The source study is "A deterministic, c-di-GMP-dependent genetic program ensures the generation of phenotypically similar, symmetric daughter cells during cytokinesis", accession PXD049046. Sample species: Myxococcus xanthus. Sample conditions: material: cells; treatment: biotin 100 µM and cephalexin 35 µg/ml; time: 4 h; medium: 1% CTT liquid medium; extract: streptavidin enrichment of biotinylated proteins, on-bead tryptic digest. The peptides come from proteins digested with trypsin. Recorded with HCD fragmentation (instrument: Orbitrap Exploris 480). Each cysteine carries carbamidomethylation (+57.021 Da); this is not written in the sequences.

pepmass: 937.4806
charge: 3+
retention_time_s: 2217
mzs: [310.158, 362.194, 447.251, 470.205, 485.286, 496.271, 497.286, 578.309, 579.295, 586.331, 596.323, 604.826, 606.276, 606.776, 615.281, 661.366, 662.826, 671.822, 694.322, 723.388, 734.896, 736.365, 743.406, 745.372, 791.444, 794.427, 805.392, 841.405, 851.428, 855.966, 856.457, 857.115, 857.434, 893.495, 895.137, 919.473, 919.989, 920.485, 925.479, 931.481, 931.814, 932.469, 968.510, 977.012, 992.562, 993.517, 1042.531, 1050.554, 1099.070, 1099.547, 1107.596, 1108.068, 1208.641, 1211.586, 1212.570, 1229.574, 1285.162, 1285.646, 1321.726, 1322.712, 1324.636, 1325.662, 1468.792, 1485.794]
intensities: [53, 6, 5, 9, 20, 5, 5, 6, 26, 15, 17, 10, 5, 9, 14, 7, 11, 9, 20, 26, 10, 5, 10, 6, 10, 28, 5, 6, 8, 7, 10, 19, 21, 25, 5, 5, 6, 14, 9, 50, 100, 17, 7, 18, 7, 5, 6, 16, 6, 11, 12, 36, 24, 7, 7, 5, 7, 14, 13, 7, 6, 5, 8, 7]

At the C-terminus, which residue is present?
Residue: arginine (R).

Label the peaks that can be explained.
prec-NH3^3+ at 931.814, prec-H2O^3+ at 931.481, y20^2+ at 1108.068, y8 at 794.427, y7 at 723.388, b3-NH3 at 579.295, y9 at 893.495, y12 at 1208.641, b4-NH3 at 694.322, y5 at 485.286, y18^2+ at 977.012, b3 at 596.323, y19^2+ at 1050.554, y6 at 586.331, b8^2+ at 615.281, y13 at 1321.726, y11 at 1107.596, y20-NH3^2+ at 1099.547, b9-H2O^2+ at 662.826, y12^2+ at 604.826, y15^2+ at 791.444, y14^2+ at 734.896, b9^2+ at 671.822, b8-NH3^2+ at 606.776, internal-K(bio)D at 470.205, y14 at 1468.792, y16^2+ at 855.966, y13^2+ at 661.366, y10 at 992.562, y18-NH3^2+ at 968.510, y21^2+ at 1285.162, b10^2+ at 745.372, b9-H2O at 1324.636, y17^2+ at 919.989, y20-H2O^2+ at 1099.070, b3-H2O at 578.309, b5-NH3 at 841.405, y7^2+ at 362.194, y9^2+ at 447.251, b8-H2O^2+ at 606.276, b8 at 1229.574, b10-H2O^2+ at 736.365

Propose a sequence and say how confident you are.
1. QLK(bio)DFNQELFLTDVVAHTPAAAR, 0.90

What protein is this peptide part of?
Acetyltransferase, GNAT family (MXAN_5851, Q1D035), residues 227 to 249.

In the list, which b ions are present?
b3, b8, b9 and b10.

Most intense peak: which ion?
The peak at m/z 931.814 comes from prec-NH3^3+, that is, the whole peptide after loss of ammonia.